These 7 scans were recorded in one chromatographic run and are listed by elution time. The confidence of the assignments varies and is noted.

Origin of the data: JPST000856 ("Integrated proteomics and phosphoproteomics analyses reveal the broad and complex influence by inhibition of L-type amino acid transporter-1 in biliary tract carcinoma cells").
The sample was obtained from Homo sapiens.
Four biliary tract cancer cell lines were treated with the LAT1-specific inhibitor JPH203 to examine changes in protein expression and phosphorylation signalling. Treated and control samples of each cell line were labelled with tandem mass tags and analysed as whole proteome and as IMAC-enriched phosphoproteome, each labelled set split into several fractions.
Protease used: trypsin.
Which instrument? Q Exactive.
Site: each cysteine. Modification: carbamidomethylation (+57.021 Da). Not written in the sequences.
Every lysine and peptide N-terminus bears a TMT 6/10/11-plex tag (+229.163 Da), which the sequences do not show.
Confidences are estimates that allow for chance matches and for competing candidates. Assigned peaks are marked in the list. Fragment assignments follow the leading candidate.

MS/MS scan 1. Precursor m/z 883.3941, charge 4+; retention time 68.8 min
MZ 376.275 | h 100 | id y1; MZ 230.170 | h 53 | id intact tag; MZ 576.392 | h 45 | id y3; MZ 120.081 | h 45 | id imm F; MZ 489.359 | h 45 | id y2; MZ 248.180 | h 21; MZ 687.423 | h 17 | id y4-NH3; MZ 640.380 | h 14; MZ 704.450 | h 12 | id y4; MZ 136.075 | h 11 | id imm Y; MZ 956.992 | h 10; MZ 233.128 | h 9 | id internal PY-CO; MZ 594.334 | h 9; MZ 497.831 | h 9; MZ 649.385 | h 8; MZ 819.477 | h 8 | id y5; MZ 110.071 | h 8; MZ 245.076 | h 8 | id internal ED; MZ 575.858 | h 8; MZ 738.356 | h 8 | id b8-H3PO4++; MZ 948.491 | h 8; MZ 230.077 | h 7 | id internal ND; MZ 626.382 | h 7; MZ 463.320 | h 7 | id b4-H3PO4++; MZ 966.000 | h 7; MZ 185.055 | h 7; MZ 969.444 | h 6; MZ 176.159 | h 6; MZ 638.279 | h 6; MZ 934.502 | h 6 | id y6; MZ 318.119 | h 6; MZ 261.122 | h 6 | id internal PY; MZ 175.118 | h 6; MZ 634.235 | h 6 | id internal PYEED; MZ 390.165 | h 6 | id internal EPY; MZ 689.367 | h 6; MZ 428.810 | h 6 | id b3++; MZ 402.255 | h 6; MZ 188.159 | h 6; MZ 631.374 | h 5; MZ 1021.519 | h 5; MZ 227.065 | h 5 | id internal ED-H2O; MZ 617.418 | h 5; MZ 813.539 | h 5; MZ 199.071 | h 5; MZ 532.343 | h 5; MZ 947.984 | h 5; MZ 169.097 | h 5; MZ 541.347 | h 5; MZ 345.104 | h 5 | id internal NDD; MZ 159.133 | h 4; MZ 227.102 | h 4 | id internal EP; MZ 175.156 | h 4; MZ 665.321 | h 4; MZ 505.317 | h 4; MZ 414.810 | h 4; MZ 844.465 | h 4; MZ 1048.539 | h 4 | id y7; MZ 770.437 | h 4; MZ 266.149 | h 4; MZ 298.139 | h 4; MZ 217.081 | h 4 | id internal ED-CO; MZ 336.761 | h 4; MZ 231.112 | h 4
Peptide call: RKLS[Phospho]SS[Phospho]S[Phospho]EPYEEDEFNDDQSIK - 0.30; else RKLS[Phospho]S[Phospho]S[Phospho]SEPYEEDEFNDDQSIK - 0.25; else RKLS[Phospho]S[Phospho]SS[Phospho]EPYEEDEFNDDQSIK - 0.25
Measured neutral mass: 3529.547 Da

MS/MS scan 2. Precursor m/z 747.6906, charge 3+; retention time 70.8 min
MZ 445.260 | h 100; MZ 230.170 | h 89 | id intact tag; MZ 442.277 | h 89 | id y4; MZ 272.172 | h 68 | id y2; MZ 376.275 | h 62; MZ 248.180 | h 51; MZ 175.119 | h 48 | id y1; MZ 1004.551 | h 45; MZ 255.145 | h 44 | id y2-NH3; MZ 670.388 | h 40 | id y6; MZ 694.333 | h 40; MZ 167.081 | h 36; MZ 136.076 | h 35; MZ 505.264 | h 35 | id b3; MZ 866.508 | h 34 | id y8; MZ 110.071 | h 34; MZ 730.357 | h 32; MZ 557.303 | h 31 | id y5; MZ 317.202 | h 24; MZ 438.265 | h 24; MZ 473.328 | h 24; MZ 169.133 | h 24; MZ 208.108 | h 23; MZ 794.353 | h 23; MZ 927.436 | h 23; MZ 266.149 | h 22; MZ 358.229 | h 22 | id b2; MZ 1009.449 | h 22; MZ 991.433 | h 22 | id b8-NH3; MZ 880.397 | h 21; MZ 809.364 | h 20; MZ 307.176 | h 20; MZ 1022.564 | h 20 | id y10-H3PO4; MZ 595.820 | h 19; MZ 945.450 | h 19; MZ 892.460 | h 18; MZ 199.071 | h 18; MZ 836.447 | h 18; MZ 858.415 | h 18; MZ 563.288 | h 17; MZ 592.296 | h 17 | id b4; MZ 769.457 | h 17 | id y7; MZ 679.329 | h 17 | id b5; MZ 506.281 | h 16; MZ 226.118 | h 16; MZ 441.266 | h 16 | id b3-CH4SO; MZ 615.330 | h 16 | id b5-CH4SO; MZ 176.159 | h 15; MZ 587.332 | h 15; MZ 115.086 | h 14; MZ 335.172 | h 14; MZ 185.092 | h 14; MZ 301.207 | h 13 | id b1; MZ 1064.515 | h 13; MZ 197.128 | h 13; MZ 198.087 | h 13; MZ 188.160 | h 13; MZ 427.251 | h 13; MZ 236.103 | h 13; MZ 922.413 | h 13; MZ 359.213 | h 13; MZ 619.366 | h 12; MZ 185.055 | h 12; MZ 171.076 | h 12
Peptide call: AGM[Oxidation]SSNQSISS[Phospho]PVLDAVPR - 0.75; else AGM[Oxidation]SSNQSIS[Phospho]SPVLDAVPR - 0.20
Measured neutral mass: 2240.050 Da

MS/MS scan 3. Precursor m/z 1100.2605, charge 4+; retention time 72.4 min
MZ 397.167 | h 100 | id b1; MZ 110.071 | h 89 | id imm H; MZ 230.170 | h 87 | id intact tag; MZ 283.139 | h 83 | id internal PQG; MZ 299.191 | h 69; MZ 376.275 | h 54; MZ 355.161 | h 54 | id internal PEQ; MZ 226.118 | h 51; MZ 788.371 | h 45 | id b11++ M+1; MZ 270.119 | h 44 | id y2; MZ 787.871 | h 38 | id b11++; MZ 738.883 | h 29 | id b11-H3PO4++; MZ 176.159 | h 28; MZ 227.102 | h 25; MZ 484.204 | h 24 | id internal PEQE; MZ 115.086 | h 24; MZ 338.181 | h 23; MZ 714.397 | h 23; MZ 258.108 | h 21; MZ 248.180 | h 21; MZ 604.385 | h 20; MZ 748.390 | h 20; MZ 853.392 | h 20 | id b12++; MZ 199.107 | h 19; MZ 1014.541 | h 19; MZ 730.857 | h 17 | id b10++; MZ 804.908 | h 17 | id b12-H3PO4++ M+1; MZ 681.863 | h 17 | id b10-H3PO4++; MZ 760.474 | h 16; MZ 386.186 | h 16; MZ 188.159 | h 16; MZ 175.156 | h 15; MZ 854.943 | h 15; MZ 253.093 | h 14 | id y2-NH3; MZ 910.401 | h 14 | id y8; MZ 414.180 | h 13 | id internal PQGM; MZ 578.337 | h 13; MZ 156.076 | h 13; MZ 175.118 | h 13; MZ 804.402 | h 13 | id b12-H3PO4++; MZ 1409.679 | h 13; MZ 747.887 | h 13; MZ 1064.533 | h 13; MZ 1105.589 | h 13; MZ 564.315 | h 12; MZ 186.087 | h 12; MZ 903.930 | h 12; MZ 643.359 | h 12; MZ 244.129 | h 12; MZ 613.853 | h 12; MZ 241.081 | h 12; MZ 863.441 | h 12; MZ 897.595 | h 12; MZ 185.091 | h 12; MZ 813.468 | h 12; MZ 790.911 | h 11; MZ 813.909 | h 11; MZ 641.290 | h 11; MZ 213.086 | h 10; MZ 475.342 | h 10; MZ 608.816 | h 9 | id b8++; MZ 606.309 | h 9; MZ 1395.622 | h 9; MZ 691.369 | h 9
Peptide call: S[Phospho]PPREQVIEDNMVPQGMPEQETTVGAIQDHTESSVHN selected as M+2 - 0.50; else S[Phospho]PPREQVIEDNMVPQGMPEQETTVGAIQ[Deamidated]DHTESSVHN selected as M+1 - 0.05
Measured neutral mass: 4397.013 Da (M+2 peak)

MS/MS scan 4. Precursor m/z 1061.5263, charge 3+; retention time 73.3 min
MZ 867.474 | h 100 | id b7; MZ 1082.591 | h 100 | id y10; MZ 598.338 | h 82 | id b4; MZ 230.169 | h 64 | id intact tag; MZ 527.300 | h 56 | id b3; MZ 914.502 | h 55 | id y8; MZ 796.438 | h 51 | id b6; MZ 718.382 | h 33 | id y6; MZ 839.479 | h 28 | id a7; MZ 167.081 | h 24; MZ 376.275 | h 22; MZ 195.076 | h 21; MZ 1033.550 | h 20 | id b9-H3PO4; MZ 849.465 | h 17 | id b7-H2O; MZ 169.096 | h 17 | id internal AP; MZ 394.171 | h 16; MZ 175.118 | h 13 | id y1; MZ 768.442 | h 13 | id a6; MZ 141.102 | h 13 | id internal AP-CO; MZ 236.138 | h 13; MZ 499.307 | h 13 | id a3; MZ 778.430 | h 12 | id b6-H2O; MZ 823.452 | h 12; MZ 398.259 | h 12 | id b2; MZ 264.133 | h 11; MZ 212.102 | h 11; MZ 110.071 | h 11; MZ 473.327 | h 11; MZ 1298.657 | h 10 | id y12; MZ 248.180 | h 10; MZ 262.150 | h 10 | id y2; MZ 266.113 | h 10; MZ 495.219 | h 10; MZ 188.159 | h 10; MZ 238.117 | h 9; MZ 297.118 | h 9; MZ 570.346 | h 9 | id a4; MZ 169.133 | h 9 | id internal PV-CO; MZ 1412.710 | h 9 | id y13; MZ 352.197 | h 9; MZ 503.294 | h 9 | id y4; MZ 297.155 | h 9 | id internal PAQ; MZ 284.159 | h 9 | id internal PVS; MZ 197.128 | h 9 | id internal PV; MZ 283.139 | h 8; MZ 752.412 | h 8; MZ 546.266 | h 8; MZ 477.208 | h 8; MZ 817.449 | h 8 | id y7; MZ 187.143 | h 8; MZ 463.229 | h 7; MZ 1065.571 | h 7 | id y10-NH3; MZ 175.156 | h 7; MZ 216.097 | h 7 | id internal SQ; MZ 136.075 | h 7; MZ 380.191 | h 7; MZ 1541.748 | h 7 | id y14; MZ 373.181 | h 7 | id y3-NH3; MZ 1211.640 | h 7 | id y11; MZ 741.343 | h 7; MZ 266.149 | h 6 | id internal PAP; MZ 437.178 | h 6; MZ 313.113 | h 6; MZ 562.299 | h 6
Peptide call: PAEAPTAPS[Phospho]PAQTLENSEPAPVSQLQSR - 0.95
Matched intensity: 73%
Measured neutral mass: 3181.557 Da

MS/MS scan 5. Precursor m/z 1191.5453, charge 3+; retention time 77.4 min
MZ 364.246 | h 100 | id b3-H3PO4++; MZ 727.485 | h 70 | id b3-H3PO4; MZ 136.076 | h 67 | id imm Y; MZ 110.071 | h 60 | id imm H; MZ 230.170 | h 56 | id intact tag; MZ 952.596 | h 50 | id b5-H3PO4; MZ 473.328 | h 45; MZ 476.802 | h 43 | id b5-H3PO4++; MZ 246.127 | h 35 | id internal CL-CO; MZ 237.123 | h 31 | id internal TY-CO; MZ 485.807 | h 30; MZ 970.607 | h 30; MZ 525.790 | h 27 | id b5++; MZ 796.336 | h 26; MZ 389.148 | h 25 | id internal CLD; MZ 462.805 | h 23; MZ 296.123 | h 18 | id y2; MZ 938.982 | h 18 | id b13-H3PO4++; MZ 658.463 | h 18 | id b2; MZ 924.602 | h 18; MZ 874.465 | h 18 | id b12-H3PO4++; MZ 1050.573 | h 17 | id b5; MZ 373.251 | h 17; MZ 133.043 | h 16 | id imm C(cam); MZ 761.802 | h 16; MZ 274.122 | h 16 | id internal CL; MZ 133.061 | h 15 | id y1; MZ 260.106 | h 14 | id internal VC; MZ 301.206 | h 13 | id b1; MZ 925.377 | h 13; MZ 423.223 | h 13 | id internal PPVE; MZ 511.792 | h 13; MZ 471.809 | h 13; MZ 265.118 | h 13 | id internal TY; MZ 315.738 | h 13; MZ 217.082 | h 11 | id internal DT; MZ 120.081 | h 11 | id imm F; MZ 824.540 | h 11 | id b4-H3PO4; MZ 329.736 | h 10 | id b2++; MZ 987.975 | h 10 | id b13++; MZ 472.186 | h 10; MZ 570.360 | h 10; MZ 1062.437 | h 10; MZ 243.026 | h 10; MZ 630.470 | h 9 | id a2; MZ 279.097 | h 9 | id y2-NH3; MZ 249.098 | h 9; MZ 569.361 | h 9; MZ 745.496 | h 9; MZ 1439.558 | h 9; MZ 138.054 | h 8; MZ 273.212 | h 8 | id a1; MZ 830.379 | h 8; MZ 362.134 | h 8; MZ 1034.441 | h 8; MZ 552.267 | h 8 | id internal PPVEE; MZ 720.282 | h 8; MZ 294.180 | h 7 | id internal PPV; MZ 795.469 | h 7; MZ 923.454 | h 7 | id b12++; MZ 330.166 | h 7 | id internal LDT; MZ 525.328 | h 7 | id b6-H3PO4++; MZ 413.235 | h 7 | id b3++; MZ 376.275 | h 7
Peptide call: AKS[Phospho]PQPPVEEEDEHFDDTVVCLDTYN - 0.90
Matched intensity: 69%
Measured neutral mass: 3571.614 Da
Termini: one end was not made by the enzyme

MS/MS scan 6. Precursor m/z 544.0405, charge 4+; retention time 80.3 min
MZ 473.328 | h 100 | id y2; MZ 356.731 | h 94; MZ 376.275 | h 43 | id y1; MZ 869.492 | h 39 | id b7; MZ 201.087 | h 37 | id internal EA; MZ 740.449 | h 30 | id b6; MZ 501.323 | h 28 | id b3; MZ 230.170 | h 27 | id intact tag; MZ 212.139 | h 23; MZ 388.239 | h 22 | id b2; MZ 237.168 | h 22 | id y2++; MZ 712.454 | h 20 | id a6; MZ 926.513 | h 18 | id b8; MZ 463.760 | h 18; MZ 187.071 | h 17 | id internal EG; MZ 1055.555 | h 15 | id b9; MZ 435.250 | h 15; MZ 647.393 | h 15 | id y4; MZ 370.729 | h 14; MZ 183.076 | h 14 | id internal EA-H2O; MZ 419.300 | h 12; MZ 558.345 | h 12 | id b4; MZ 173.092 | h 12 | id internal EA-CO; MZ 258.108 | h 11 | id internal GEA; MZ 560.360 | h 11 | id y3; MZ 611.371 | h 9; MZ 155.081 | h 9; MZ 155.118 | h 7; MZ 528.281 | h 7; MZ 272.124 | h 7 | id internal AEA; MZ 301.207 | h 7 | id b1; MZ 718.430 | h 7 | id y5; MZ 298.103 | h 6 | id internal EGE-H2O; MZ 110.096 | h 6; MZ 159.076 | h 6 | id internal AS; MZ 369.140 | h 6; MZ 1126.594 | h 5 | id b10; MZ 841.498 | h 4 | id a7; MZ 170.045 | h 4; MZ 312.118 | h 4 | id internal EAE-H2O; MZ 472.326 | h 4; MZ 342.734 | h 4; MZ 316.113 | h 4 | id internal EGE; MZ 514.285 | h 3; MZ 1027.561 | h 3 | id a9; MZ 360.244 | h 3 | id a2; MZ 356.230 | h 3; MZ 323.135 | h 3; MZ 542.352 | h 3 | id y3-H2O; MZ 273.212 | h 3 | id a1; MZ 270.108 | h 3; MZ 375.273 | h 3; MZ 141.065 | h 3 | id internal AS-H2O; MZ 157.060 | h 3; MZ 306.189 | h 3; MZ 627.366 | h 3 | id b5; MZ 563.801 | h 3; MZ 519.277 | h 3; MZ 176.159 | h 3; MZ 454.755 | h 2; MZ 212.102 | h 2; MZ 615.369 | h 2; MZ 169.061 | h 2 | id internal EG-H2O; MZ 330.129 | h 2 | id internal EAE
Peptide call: ASLGS[Dehydrated]LEGEAEAEASSPK - 0.85
Matched intensity: 68%
Measured neutral mass: 2172.133 Da

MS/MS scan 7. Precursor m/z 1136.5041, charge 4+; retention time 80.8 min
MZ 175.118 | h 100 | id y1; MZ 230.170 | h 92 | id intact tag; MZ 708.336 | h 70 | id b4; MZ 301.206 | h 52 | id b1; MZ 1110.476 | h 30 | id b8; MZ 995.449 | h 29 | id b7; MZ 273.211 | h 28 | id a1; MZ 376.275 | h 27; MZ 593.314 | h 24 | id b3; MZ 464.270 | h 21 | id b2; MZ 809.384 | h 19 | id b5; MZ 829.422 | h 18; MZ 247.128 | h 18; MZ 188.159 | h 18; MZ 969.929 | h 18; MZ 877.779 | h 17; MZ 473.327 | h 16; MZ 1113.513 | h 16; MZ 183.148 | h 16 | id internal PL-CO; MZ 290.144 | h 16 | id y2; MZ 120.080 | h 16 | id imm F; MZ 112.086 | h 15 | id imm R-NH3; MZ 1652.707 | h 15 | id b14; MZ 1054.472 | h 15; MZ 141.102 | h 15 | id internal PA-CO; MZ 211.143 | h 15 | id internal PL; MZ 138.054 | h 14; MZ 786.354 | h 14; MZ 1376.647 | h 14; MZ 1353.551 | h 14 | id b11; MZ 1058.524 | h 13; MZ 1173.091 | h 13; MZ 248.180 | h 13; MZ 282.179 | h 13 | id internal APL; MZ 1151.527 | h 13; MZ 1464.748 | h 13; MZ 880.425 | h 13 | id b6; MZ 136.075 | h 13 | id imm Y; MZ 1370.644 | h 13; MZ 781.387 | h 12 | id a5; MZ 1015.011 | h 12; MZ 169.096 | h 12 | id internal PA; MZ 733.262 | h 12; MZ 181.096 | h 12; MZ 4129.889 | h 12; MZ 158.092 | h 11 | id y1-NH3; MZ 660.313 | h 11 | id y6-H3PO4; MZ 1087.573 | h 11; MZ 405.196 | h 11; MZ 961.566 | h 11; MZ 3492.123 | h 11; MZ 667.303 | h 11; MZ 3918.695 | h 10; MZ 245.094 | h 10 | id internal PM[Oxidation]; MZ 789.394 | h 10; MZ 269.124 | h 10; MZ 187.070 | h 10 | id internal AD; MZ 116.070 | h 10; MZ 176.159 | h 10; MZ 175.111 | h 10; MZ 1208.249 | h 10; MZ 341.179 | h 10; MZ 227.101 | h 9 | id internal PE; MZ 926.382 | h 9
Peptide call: AYEDTADDGGELADERPAFPM[Oxidation]VTAPLAQPERGS[Phospho]MGS[Phospho]LDR selected as M+2 - 0.80; else AYEDTADDGGELADERPAFPMVTAPLAQPERGS[Phospho]M[Oxidation]GS[Phospho]LDR selected as M+2 - 0.05
Measured neutral mass: 4541.987 Da (M+2 peak)